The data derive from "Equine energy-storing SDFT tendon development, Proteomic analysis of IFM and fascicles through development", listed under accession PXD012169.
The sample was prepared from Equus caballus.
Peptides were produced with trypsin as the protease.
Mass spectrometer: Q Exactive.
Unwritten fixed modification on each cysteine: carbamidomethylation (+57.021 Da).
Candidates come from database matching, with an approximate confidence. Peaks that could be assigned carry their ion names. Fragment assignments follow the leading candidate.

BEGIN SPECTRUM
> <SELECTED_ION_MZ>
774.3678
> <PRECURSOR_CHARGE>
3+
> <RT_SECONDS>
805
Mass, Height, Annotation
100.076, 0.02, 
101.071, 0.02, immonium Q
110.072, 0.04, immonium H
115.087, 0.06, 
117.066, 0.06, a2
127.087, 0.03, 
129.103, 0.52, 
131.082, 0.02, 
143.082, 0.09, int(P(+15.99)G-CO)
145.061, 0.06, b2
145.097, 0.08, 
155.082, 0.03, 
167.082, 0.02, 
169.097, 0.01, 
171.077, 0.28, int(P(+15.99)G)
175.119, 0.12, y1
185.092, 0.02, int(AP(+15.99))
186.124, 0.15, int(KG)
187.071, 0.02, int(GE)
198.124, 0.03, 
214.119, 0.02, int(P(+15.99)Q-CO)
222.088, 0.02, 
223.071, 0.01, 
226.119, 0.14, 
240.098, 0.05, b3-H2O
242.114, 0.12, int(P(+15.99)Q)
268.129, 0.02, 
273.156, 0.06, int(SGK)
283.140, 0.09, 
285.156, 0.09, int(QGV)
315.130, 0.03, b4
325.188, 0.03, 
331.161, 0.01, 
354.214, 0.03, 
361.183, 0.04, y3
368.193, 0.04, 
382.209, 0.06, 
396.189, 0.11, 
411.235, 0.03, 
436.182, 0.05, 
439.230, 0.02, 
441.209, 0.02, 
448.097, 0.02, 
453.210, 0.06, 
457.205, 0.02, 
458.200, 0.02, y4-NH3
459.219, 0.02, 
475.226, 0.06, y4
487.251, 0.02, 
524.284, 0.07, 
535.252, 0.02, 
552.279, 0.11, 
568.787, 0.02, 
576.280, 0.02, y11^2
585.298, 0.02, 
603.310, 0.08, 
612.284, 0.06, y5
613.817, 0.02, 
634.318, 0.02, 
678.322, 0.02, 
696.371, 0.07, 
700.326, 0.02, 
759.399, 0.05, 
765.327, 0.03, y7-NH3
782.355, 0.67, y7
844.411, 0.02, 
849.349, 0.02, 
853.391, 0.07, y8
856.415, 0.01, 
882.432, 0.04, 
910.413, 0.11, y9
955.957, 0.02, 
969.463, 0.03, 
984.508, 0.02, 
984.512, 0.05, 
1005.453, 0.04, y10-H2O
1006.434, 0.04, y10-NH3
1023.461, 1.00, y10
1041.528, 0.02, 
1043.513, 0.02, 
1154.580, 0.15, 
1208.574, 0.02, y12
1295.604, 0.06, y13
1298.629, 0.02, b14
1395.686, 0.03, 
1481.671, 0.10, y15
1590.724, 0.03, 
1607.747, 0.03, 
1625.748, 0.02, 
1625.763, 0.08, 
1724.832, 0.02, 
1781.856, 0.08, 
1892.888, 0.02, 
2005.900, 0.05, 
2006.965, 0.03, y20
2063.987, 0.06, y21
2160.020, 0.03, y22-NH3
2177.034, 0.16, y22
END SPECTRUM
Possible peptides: {"GSP(+15.99)GP(+15.99)QGVKGESGKP(+15.99)GAP(+15.99)GHNGER": "toss-up"}
Neutral mass: 2320.082 Da